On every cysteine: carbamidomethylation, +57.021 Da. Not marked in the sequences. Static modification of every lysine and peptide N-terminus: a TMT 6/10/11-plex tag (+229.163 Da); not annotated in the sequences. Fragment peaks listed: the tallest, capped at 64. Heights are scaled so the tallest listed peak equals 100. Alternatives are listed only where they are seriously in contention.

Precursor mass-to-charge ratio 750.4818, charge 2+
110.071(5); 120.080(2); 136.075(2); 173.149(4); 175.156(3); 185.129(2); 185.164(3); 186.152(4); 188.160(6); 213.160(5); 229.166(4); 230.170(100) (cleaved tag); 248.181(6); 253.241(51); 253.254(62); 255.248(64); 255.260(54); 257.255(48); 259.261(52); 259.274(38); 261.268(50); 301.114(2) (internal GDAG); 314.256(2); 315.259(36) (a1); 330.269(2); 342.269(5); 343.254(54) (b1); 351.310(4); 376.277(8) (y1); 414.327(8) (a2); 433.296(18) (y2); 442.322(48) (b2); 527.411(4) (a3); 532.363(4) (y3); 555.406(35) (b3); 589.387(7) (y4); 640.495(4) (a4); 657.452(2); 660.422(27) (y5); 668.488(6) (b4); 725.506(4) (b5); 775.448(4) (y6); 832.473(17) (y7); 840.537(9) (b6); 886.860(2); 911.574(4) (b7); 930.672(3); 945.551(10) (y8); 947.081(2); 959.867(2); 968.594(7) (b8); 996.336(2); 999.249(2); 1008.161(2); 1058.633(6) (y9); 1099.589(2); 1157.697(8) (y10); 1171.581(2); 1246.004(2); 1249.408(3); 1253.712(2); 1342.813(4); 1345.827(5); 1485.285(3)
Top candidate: IVLIGDAGVGK (99%)
Modifications: only the fixed ones
Molecular formula: C63[13C]8H124N14[15N]2O18
Mass error: +0.1 ppm
Intensity explained: 45%
Backbone bonds with an ion: 10 of 10
Protein: Ras-related protein Rab-43 (MGAL_10B005421, A0A8B6GN73)
Residues: 20-30
Species: Mytilus galloprovincialis
Residues the ladder does not order: none

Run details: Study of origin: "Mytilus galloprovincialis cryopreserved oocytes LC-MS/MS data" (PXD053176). Organism of origin: Mytilus galloprovincialis. The study tests how two cryoprotectants, dimethyl sulfoxide and ethylene glycol, affect Mediterranean mussel oocytes, either alone with flash freezing or followed by monitored slow freezing, against seawater controls. Oocytes from four females were split into five treatments. The 20 samples were TMT-labelled and pooled, so each run holds a mix of conditions. Proteins were subjected to digestion with trypsin. The instrument used was LTQ Orbitrap Elite.